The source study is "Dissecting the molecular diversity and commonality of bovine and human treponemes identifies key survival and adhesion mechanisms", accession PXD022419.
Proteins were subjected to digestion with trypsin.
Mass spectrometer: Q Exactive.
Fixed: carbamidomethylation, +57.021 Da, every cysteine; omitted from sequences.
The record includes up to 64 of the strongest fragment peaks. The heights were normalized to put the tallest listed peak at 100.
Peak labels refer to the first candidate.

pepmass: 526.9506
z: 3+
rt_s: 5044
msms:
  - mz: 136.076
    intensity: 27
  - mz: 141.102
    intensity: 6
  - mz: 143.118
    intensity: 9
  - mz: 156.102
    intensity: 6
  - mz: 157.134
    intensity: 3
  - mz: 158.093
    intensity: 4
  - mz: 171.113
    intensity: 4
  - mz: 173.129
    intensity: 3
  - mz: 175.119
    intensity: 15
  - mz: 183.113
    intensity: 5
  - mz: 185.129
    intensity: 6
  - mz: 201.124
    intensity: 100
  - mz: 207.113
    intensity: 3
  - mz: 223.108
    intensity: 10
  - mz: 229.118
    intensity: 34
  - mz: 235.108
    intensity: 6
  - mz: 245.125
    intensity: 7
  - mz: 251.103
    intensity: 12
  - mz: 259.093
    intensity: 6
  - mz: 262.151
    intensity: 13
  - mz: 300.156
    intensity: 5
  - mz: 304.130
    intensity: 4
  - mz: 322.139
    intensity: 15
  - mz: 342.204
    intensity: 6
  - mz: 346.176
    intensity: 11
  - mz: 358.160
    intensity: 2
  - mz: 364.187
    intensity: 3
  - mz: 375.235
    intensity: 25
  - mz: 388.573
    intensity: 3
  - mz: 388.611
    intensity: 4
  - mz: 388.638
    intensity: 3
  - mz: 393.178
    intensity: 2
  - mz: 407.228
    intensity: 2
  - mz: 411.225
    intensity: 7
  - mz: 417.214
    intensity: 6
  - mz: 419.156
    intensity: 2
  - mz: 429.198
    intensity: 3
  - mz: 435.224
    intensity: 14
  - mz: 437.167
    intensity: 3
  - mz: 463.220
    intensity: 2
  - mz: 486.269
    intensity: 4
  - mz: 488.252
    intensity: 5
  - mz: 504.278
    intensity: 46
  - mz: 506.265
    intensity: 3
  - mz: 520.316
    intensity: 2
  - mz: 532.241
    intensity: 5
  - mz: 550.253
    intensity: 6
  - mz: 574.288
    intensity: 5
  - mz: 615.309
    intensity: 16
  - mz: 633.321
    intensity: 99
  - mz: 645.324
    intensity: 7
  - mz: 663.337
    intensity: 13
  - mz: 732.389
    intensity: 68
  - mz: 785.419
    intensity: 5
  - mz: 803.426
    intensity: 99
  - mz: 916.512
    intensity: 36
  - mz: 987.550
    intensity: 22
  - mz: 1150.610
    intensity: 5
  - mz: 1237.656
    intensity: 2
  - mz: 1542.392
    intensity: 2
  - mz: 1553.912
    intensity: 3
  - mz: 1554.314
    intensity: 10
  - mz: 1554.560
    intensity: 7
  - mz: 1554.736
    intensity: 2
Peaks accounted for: Y immonium at 136.076; int. AV-28 at 143.118; int. AI-28 at 157.134; y1-17 at 158.093; int. AV at 171.113; y1 at 175.119; int. AI at 185.129; a2 at 201.124; int. YA-28 at 207.113; int. SY-28 at 223.108; b2 at 229.118; int. YA at 235.108; y2-17 at 245.125; int. SY at 251.103; int. EE at 259.093; y2 at 262.151; int. AVE at 300.156; int. SYA-18 at 304.130; int. SYA at 322.139; b3 at 342.204; int. LSY-18 at 346.176; int. VEE at 358.160; int. LSY at 364.187; y3 at 375.235; b4-18 at 411.225; int. AVEE at 429.198; int. LSYA at 435.224; y4-18 at 486.269; y4 at 504.278; b5-18 at 574.288; y5-18 at 615.309; y5 at 633.321; b6-18 at 645.324; b6 at 663.337; y6 at 732.389; y7-18 at 785.419; y7 at 803.426; y8 at 916.512; y9 at 987.550; y10 at 1150.610
Peptide candidates: {"DILSYAIAVEELSR": "99%"}
Mods: none | Formula: C70H115N17O24 | Calculated monoisotopic mass: 1577.8301 Da | Mass error: -0.1 ppm | Bonds covered: 12 of 13 | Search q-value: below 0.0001 | From protein: Cyclohex-1-ene-1-carbonyl-CoA dehydrogenase (FUT82_13575, A0A0B7GZ80) | Location: 65-78 | Measured neutral mass: 1577.830 Da | Order not shown by the fragments: D1-I2